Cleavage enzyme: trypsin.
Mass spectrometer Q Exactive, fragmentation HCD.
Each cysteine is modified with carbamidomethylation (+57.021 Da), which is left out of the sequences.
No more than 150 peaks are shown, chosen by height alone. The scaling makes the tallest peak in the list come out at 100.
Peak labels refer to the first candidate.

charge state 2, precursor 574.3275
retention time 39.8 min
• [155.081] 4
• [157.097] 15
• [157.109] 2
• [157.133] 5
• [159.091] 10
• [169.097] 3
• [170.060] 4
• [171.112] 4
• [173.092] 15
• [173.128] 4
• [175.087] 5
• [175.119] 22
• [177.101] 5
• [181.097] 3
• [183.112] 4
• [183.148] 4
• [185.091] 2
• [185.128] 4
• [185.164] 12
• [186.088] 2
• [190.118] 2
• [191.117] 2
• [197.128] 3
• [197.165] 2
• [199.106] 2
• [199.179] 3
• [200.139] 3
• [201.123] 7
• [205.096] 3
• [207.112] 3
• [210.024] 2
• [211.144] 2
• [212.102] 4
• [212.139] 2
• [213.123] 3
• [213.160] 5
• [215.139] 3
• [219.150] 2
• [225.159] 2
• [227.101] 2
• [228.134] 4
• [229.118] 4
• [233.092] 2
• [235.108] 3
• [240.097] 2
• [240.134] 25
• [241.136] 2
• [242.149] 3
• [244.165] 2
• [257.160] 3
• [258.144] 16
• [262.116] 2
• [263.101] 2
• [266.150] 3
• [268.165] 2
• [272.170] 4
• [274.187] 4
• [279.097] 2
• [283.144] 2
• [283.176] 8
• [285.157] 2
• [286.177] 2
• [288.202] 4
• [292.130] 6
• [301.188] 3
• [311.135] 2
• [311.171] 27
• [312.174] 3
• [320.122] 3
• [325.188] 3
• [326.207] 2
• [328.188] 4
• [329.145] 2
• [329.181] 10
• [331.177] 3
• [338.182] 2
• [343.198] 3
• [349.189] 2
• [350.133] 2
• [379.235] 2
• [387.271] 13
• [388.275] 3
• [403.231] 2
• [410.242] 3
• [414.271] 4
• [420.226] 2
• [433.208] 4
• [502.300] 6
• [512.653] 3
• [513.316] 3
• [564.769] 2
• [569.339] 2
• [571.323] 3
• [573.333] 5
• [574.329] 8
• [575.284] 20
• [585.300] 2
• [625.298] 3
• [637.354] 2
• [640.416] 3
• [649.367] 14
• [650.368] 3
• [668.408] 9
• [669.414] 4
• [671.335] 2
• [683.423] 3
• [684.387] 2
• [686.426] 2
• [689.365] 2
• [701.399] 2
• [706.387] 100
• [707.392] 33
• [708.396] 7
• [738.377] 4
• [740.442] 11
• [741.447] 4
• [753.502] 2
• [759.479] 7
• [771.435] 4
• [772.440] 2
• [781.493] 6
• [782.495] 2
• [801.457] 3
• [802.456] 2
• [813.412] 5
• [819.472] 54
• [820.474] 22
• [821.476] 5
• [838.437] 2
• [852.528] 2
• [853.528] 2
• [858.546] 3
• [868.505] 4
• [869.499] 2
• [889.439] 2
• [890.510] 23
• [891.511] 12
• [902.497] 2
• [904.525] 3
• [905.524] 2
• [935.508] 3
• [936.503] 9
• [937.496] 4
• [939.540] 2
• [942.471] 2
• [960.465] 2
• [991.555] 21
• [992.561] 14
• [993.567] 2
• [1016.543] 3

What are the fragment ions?
175.119 [y1]; 274.187 [y2]; 387.271 [y3]; 502.300 [y4]; 649.367 [y5]; 325.188 [y5^2+]; 706.387 [y6]; 819.472 [y7]; 410.242 [y7^2+]; 890.510 [y8]; 991.555 [y9]; 157.097 [b2]; 258.144 [b3]; 329.181 [b4]; 157.109 [y1-18]; 257.160 [y2-17]; 689.365 [y6-17]; 801.457 [y7-18]; 240.134 [b3-18]; 311.171 [b4-18]; 301.188 [a4]; 574.329 [precursor^2+]; 155.081 [TA-18 internal]; 157.133 [AL-28 internal]; 171.112 [LG internal]; 173.092 [TA internal]; 173.128 [VT-28 internal]; 177.101 [GF-28 internal]; 183.112 [VT-18 internal]; 185.128 [AL internal]; 185.164 [LV-28 internal]; 201.123 [VT internal]; 205.096 [GF internal]; 213.160 [LV internal]; 229.118 [DL internal]; 235.108 [FD-28 internal]; 242.149 [ALG internal]; 263.101 [FD internal]; 268.165 [TAL-18 internal]; 286.177 [TAL internal]; 320.122 [GFD internal]; 328.188 [DLV internal]; 343.198 [TALG internal]; 433.208 [LGFD internal]; 241.136 [b3-18 isotope]; 312.174 [b4-18 isotope]; 388.275 [y3 isotope]; 650.368 [y5 isotope]; 707.392 [y6 isotope]; 708.396 [y6 2nd isotope]; 802.456 [y7-18 isotope]; 820.474 [y7 isotope]; 821.476 [y7 2nd isotope]; 891.511 [y8 isotope]; 992.561 [y9 isotope]; 993.567 [y9 2nd isotope]

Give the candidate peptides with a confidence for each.
GVTALGFDLVR
Certainty: 99%

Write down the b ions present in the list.
b2, b3 and b4.

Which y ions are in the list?
y1, y2, y3, y4, y5, y6, y7, y8 and y9.

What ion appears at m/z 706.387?
At m/z 706.387 the ion is y6, which denotes the last 6 residues (GFDLVR), charge 1+.